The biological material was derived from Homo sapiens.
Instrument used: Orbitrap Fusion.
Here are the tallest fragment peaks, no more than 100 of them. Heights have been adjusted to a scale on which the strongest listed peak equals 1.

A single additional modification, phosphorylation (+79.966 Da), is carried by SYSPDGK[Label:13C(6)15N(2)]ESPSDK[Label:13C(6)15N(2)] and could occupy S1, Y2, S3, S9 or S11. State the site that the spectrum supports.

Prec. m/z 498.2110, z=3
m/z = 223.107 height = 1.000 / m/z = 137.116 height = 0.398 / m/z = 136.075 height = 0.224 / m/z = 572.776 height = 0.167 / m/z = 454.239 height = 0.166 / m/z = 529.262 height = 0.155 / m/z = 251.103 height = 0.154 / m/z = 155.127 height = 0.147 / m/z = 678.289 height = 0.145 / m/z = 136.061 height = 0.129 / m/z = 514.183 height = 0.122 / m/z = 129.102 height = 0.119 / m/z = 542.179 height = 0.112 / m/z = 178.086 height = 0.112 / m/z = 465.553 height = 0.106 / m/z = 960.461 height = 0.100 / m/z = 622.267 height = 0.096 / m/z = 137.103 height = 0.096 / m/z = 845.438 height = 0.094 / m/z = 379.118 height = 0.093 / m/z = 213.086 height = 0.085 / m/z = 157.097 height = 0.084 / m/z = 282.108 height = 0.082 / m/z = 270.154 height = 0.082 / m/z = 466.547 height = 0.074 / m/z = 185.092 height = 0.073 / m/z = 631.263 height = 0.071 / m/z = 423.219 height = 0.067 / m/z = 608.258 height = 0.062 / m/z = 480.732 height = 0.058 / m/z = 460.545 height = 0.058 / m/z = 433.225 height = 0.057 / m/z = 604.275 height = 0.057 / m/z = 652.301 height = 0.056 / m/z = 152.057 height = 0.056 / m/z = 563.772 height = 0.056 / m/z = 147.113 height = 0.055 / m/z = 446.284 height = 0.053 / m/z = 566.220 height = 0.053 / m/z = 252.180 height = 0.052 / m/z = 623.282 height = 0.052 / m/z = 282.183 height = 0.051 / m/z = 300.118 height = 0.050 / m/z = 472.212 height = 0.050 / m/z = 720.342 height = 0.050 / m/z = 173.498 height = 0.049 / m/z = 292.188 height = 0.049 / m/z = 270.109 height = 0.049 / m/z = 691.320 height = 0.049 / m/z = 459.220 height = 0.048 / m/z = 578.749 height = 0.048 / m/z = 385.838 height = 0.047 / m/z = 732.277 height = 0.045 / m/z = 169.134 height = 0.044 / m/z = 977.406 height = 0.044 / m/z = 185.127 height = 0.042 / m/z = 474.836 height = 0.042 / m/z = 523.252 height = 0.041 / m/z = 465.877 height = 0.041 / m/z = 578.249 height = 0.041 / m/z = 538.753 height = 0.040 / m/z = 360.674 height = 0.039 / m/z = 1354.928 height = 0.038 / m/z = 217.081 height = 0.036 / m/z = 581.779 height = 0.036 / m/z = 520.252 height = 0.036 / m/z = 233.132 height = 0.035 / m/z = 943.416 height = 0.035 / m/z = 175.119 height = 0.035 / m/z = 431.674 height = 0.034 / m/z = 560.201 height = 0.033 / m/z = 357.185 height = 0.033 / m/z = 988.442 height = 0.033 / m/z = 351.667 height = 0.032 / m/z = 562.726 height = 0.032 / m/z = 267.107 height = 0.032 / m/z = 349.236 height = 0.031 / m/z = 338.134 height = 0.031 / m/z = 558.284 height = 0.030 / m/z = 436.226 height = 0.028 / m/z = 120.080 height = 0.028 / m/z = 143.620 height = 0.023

It is S9, and not S11, that fits y(3) at 357.185 and y(4) at 454.239. y(8)++ at 472.212, y(10)++ at 578.249 and y(8) at 943.416 can be explained by S9 but not by S3. b(2) at 251.103, y(8)++ at 472.212 and y(10)++ at 578.249 can be explained by S9 but not by Y2. The modification is on S9: SYSPDGK[Label:13C(6)15N(2)]ES[Phospho]PSDK[Label:13C(6)15N(2)].

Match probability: 99%
Annotation: immonium Y = 136.075; y(1)-H2O = 137.116; y(1) = 155.127; internal-SP-CO = 157.097; internal-SP = 185.092; internal-PD = 213.086; a(2) = 223.107; b(2) = 251.103; internal-PDG = 270.109; y(2) = 270.154; internal-SPD-H2O = 282.108; internal-SPD = 300.118; b(3) = 338.134; y(3) = 357.185; y(10)+++ = 385.838; y(8)-H3PO4++ = 423.219; y(4)-H2O = 436.226; y(4) = 454.239; precursor-H3PO4+++ = 465.553; y(8)++ = 472.212; y(9)-H3PO4++ = 480.732; y(10)-H3PO4++ = 529.262; y(11)-H3PO4++ = 572.776; y(10)++ = 578.249; y(10)++ isotope = 578.749; y(6)-H3PO4 = 652.301; y(6)-H2O = 732.277; y(8)-H3PO4 = 845.438; y(8) = 943.416; y(9)-H3PO4 = 960.461